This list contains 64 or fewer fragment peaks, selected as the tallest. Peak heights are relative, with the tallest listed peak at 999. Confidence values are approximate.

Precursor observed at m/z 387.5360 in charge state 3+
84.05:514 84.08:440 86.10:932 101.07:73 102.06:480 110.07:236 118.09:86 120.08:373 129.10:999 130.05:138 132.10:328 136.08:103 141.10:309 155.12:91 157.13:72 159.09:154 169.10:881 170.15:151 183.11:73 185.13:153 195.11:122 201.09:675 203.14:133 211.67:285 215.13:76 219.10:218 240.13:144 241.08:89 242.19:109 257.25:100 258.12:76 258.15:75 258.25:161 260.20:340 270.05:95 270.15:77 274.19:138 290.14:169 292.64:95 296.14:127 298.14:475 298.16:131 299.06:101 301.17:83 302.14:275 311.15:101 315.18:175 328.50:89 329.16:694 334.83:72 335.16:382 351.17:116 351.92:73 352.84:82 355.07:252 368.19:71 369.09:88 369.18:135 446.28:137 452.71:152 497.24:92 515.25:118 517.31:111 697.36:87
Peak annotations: y1 (132.10); y2 (260.20); y3 (446.28); y4 (517.31); b2 (258.15); b4 (515.25); b4++ (258.12); y2-H2O (242.19); y3-NH3++ (215.13); b2-H2O (240.13); b3-H2O (368.19); b3-NH3 (369.18); b4-H2O (497.24); E-H2O immonium (84.05); K-NH3 immonium (84.08); L/I immonium (86.10); Q immonium (101.07); E immonium (102.06); W immonium (159.09)
First choice: KEQEEAWKL (firm)
PTMs: none
Elemental formula: C52H81N13O17
Calculated mass: 1159.5873 Da
Precursor error: -1.0 ppm
Bond coverage: 6 of 8
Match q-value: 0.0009
Species: Homo sapiens
Precursor neutral mass: 1159.586 Da
Order not fixed by the main ion series: K1-E2, Q3-E4

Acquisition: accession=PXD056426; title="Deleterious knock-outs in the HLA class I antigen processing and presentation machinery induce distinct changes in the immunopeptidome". The biological source of the sample is Homo sapiens. The sample: strain: HAP1; material: cultured cells; extract: HLA class I immunopeptides (W6/32 immunoprecipitation). The experiment did not involve protease digestion of the sample. Measured on Q Exactive HF (HCD).